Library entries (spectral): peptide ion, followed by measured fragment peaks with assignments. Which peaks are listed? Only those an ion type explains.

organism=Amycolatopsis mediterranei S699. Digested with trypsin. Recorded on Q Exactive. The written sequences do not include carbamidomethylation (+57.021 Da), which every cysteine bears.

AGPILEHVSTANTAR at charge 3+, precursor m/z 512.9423
110.071	29	immonium H
127.086	19	GP-28 internal
129.066	14	b2
155.081	15	GP internal
175.119	20	y1
183.149	49	PI-28 internal
187.108	5	VS internal
209.139	6	HV-28 internal
211.144	16	PI internal
226.119	8	b3
237.135	9	HV internal
249.098	6	EH-18 internal
267.108	10	EH internal
268.166	7	GPI internal
347.204	5	y3
380.191	19	LEH internal
453.270	7	PILE internal
461.249	19	y4
470.257	19	y13^3
478.747	31	y9^2
532.283	17	y5
534.262	10	y10-18^2
543.269	9	y10^2
590.329	22	PILEH internal
599.811	29	y11^2
633.329	25	y6
656.354	34	y12^2
704.874	12	y13^2
720.362	100	y7
733.389	7	y14^2
819.431	40	y8
956.489	14	y9
1085.527	7	y10
Match confidence: almost certain, 99%

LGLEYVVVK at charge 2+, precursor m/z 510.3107
72.081	6	immonium V
84.081	2	immonium K-17
86.097	100	immonium L/I
129.102	3	y1-18
130.086	3	y1-17
136.075	3	immonium Y
143.118	9	a2
147.113	9	y1
171.113	12	b2
199.144	2	VV internal
215.139	6	LE-28 internal
243.133	4	LE internal
246.181	7	y2
263.139	2	YV internal
284.196	3	b3
293.112	4	EY internal
300.154	3	GLE internal
345.251	8	y3
362.206	4	YVV internal
374.172	2	EYV-18 internal
392.180	5	EYV internal
406.198	2	LEY internal
444.315	4	y4
491.248	3	EYVV internal
505.265	2	LEYV internal
607.381	12	y5
736.423	13	y6
849.502	5	y7
906.527	17	y8
Match confidence: almost certain, 99%